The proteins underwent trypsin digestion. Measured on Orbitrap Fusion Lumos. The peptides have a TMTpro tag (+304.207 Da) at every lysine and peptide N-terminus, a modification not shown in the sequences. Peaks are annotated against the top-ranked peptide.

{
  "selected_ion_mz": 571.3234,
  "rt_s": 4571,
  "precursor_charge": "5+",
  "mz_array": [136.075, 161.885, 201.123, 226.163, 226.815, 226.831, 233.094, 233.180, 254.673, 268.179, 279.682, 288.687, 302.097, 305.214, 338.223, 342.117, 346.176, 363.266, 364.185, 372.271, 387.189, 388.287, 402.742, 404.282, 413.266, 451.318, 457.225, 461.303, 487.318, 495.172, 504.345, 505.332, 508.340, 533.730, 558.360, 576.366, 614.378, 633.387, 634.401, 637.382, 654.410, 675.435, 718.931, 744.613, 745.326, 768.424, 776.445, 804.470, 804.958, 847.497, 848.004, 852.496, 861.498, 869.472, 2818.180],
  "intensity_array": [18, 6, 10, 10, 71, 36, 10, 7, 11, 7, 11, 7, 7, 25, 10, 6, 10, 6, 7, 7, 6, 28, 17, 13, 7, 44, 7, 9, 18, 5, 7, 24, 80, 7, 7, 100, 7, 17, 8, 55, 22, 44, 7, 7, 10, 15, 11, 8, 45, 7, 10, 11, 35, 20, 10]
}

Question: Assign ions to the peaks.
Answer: 451.318 = y1; 226.163 = y1++; 508.340 = y2; 254.673 = y2++; 637.382 = y3; 768.424 = y4; 869.472 = y5; 404.282 = b1; 505.332 = b2; 576.366 = b3; 675.435 = b4; 804.470 = b5; 654.410 = b7++; 718.931 = b8++; 776.445 = b9++; 804.958 = b10++; 861.498 = b11++; 487.318 = b2-H2O; 558.360 = b3-H2O; 852.496 = b11-H2O++; 201.123 = internal VT; 233.094 = internal TM; 302.097 = internal EDG; 346.176 = internal YVT-H2O; 364.185 = internal YVT; 504.345 = internal AK; 633.387 = internal EAK; 136.075 = immonium Y; 305.214 = intact tag

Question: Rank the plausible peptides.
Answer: VTAVEAKEDGIYVTMEGK (high, 99%)

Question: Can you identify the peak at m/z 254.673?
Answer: Assignment for m/z 254.673: y2++, i.e. the last 2 residues (GK), charge 2+.

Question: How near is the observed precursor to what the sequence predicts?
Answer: The deviation from the calculated m/z of 571.3237 is -0.6 ppm.